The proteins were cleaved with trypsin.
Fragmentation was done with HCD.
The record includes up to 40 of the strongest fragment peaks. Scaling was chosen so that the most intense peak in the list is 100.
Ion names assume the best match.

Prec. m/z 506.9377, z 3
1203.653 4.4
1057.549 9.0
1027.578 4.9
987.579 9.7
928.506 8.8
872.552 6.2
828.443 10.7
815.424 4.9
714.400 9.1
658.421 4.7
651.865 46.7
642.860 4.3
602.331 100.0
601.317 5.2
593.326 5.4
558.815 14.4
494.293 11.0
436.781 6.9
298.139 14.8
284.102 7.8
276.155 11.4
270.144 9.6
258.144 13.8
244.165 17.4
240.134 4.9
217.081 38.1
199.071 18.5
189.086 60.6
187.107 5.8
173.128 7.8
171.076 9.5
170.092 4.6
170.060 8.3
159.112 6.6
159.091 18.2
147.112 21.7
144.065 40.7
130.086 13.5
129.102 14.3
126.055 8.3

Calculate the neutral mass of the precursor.
That works out to 1517.791 Da: (m/z − 1.00728) × 3.

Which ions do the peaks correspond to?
{"y1-H2O": 129.102, "y1-NH3": 130.086, "y1": 147.112, "int VS-CO": 159.112, "int VS": 187.107, "a2": 189.086, "b2-H2O": 199.071, "b2": 217.081, "y2-H2O": 258.144, "y2": 276.155, "b3-H2O": 298.139, "y7^2+": 436.781, "y8^2+": 494.293, "y9^2+": 558.815, "y10-H2O^2+": 593.326, "y10^2+": 602.331, "y11-H2O^2+": 642.860, "y11^2+": 651.865, "y5": 658.421, "y7": 872.552, "y8": 987.579, "y10": 1203.653}

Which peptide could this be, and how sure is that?
DTVSEDTIRLIEK
Confidence: 99%
Competing matches: none

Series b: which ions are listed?
b2.

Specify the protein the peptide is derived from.
Ribosome-recycling factor, mitochondrial (MRRF, Q96E11), residues 224 to 236.

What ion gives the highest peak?
m/z 602.331 = y10^2+; the last 10 residues (SEDTIRLIEK), charge 2+.